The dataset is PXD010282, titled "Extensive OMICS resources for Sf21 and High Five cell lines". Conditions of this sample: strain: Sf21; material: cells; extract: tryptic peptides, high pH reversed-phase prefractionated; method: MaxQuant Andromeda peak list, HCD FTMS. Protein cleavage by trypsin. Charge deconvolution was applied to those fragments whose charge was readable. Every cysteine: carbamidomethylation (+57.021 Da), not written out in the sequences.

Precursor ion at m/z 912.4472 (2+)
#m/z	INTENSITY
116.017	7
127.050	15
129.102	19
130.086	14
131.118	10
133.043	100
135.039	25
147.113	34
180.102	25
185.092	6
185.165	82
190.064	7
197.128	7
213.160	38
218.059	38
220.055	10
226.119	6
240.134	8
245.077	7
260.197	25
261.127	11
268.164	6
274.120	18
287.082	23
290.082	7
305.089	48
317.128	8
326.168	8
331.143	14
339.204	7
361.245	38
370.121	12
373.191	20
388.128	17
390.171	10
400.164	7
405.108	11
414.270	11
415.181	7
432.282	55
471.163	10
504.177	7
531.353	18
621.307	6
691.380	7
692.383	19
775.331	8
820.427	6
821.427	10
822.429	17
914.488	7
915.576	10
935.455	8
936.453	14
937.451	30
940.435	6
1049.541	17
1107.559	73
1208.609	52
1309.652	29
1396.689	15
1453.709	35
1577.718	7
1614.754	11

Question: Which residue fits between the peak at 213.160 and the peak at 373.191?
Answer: Here the gap is 160.031, a match for cysteine (C) with carbamidomethylation with its residue mass of 160.031.

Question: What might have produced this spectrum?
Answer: VLCGSTTGLDECVATLK (confidence 0.99)

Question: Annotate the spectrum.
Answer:
- 129.102: y1-18
- 130.086: y1-17
- 133.043: imm C(cam)
- 147.113: y1
- 185.165: a2
- 213.160: b2
- 260.197: y2
- 287.082: int CGS-18
- 305.089: int CGS
- 331.143: int LCG
- 361.245: y3
- 373.191: b3
- 405.108: int DEC
- 414.270: y4-18
- 415.181: int GLDE
- 432.282: y4
- 504.177: int DECV
- 531.353: y5
- 691.380: y6
- 820.427: y7
- 935.455: y8